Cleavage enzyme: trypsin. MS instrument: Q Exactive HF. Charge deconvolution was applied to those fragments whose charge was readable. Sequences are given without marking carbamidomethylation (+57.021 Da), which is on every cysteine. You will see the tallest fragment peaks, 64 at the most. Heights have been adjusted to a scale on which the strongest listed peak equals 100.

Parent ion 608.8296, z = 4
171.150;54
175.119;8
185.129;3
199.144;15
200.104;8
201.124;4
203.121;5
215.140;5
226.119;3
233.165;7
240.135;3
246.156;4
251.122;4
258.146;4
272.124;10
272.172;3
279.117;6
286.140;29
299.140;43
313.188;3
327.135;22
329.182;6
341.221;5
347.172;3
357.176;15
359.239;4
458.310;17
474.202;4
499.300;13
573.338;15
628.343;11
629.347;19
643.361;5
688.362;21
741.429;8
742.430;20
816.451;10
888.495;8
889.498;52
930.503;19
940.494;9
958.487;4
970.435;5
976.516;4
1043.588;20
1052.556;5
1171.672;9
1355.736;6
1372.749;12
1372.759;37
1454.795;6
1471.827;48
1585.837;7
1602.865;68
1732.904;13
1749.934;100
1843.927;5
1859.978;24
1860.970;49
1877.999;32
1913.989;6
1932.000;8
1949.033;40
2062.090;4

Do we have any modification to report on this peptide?
No reportable modification.

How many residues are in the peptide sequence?
A total of 22 residues.

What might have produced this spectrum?
VVGDLAQFMVSNKLNKDDVLAR
Conf.: 0.99

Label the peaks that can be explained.
171.150 = a2 | 175.119 = y1 | 185.129 = int. LA | 199.144 = b2 | 200.104 = int. AQ | 246.156 = y2 | 251.122 = int. FM-CO | 272.124 = int. VGD | 279.117 = int. FM | 286.140 = int. GDL | 313.188 = int. LAQ | 347.172 = int. AQF | 357.176 = int. GDLA | 359.239 = y3 | 458.310 = y4 | 573.338 = y5 | 643.361 = y11++ | 688.362 = y6 | 816.451 = y7 | 930.503 = y8 | 1043.588 = y9 | 1171.672 = y10 | 1355.736 = y12-NH3 | 1372.759 = y12 | 1454.795 = y13-NH3 | 1471.827 = y13 | 1585.837 = y14-NH3 | 1602.865 = y14 | 1732.904 = y15-NH3 | 1749.934 = y15 | 1859.978 = b17 | 1860.970 = y16-NH3 | 1877.999 = y16 | 1932.000 = y17-NH3 | 1949.033 = y17

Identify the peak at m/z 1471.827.
Ion y13 is the peak at m/z 1471.827: the last 13 residues (VSNKLNKDDVLAR), charge 1+.

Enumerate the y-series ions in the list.
y1, y2, y3, y4, y5, y6, y7, y8, y9, y10, y11, y12, y13, y14, y15, y16 and y17.